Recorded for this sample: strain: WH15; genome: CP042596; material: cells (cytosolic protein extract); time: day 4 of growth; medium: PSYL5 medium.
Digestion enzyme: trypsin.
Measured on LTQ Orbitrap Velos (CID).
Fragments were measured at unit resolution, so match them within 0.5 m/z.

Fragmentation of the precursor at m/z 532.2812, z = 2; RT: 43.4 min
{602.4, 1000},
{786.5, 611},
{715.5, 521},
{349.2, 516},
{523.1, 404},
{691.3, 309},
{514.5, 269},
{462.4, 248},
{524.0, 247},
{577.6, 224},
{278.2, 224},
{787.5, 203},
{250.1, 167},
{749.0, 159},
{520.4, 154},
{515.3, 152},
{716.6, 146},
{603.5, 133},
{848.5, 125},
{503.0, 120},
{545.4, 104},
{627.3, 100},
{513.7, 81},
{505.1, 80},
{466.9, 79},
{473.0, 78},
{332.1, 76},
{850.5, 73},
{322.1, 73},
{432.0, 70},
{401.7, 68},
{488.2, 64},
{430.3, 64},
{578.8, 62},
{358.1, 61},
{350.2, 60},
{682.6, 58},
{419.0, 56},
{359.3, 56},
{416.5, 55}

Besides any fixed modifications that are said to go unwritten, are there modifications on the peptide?
None.

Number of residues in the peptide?
The peptide is 10 residues long.

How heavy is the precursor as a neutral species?
Subtract 1.00728 from the m/z and multiply the result by 2: 1062.548 Da.

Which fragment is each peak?
359.3 = y3 | 430.3 = y4 | 545.4 = y5 | 602.4 = y6 | 715.5 = y7 | 786.5 = y8 | 278.2 = b2 | 349.2 = b3 | 462.4 = b4 | 332.1 = b3-NH3 | 250.1 = a2 | 523.1 = precursor-H2O 2+ | 350.2 = b3 M+1 | 603.5 = y6 M+1 | 716.6 = y7 M+1 | 787.5 = y8 M+1

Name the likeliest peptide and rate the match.
NYAIGDALAR
Posterior probability: 0.99
Runners-up: n/a

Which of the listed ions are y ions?
y3, y4, y5, y6, y7 and y8.

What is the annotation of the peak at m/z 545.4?
m/z 545.4 is identified as y5, representing the last 5 residues (DALAR), charge 1+.

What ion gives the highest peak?
The peak at m/z 602.4 comes from y6, that is, the last 6 residues (GDALAR), charge 1+.

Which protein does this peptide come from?
Leucine--tRNA ligase (leuS, A0A7W8E3D7, Granulicella aggregans), residues 67 to 76.